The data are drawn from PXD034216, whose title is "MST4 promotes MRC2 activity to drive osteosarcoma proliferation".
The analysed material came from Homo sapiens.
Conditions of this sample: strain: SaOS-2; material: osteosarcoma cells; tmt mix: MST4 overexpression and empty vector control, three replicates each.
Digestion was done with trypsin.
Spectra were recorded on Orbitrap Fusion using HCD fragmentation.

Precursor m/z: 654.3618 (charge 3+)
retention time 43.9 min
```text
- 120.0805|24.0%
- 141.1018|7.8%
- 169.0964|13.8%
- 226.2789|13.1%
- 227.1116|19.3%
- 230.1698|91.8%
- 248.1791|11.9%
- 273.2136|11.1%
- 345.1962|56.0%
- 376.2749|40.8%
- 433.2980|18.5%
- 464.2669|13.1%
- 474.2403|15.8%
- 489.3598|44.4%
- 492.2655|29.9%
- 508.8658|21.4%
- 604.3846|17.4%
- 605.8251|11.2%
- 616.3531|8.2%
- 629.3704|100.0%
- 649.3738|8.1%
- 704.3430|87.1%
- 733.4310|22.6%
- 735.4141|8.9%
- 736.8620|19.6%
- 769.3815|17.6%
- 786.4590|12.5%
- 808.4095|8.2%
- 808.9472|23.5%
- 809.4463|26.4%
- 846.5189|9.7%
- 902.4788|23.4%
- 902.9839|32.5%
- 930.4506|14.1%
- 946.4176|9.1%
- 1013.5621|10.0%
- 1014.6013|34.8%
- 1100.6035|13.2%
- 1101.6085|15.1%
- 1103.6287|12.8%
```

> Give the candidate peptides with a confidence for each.
[+229.1629]-DFPDSRPAIEDLK[+229.1629] [very strong, 99%]

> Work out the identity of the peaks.
- y_1+, 376.2749
- y_2+, 489.3598
- y_3+, 604.3846
- y_4+, 733.4310
- y_5+, 846.5189
- y_7+, 1014.6013
- y_9++, 629.3704
- y_11++, 735.4141
- y_12++, 808.9472
- b_1+, 345.1962
- b_2+, 492.2655
- b_4+, 704.3430
- b_6++, 474.2403
- b_11++, 736.8620
- b_6-NH3+, 930.4506
- b_9-H2O++, 605.8251
- a_2+, 464.2669
- int. PA-CO, 141.1018
- int. PA, 169.0964
- imm F, 120.0805
- tag ion, 230.1698
- y_12++ isotope, 809.4463